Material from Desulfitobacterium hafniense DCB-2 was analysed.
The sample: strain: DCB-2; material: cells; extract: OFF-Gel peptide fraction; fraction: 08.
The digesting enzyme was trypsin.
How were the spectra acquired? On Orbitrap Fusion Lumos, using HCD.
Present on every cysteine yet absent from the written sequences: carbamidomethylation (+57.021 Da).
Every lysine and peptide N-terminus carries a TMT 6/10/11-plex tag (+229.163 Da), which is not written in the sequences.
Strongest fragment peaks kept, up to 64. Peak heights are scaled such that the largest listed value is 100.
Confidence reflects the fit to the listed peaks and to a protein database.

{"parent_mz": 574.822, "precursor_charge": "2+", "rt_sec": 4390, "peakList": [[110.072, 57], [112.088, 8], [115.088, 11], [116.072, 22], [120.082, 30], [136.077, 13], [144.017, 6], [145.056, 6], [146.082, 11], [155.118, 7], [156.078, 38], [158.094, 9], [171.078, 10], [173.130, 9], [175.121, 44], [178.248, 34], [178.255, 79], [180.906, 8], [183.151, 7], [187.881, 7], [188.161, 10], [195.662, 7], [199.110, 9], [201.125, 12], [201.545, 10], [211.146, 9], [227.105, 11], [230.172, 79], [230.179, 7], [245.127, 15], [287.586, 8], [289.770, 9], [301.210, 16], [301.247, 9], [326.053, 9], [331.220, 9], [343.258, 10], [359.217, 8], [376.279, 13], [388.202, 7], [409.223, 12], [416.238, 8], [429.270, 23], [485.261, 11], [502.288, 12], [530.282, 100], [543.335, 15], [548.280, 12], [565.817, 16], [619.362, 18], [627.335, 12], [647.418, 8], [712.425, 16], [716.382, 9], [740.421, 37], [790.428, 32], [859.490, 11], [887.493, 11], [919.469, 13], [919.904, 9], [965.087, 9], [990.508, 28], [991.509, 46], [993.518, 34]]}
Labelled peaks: 112.088 -> R-NH3 immonium; 120.082 -> F immonium; 158.094 -> y1-NH3; 175.121 -> y1; 230.172 -> intact tag; 245.127 -> y2-NH3; 331.220 -> a1; 359.217 -> b1; 409.223 -> y3; 416.238 -> b2; 502.288 -> a3; 530.282 -> b3; 565.817 -> prec-H2O^2; 619.362 -> y5; 627.335 -> b4; 712.425 -> a5; 716.382 -> y6-NH3; 740.421 -> b5; 790.428 -> y7; 859.490 -> a6; 887.493 -> b6
Candidate sequences:
1. EGNPLFSR - confident, 99%
Mods: only the fixed ones
Formula: C48[13C]4H82N13[15N]O15
Calculated mass: 1147.6189 Da
Share of listed intensity explained: 42%
Bonds covered: 7 of 7
Source protein: Putative cell wall binding repeat 2-containing protein (Dhaf_4506, B8FWK9)
Protein positions: 86-93
Organism: Desulfitobacterium hafniense
Precursor neutral mass: 1147.629 Da
Order taken from the database: none